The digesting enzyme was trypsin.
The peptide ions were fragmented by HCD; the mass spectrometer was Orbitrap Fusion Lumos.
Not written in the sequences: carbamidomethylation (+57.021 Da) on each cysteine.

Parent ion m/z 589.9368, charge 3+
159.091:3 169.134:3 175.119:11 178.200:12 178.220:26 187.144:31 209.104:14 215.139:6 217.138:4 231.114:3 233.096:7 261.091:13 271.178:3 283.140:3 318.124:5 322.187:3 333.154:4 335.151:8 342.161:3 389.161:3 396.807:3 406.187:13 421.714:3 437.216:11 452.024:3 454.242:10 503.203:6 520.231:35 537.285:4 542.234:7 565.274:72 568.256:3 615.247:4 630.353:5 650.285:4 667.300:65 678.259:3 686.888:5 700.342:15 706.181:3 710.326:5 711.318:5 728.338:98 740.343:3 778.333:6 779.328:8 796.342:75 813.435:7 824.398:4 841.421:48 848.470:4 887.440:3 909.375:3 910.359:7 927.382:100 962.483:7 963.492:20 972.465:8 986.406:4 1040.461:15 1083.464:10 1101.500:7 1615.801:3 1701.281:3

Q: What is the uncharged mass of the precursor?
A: Take the m/z, subtract 1.00728, multiply what remains by 3, and you get 1766.789 Da.

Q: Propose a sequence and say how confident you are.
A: {"HALDQYLMEFNACR": 0.99}

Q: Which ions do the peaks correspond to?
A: 175.119 -> y1; 209.104 -> b2; 233.096 -> ME-CO internal; 261.091 -> ME internal; 283.140 -> b5^2; 318.124 -> y2-NH3; 322.187 -> b3; 333.154 -> FNA internal; 335.151 -> y2; 389.161 -> y3-NH3; 406.187 -> y3; 437.216 -> b4; 503.203 -> y4-NH3; 520.231 -> y4; 565.274 -> b5; 667.300 -> y5; 700.342 -> a6; 710.326 -> b6-H2O; 728.338 -> b6; 778.333 -> y6-H2O; 796.342 -> y6; 824.398 -> b7-NH3; 841.421 -> b7; 909.375 -> y7-H2O; 910.359 -> y7-NH3; 927.382 -> y7; 972.465 -> b8; 1040.461 -> y8; 1101.500 -> b9

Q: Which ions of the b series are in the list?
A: b2, b3, b4, b5, b6, b7, b8 and b9.

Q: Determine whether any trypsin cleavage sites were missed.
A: Missed cleavages: none.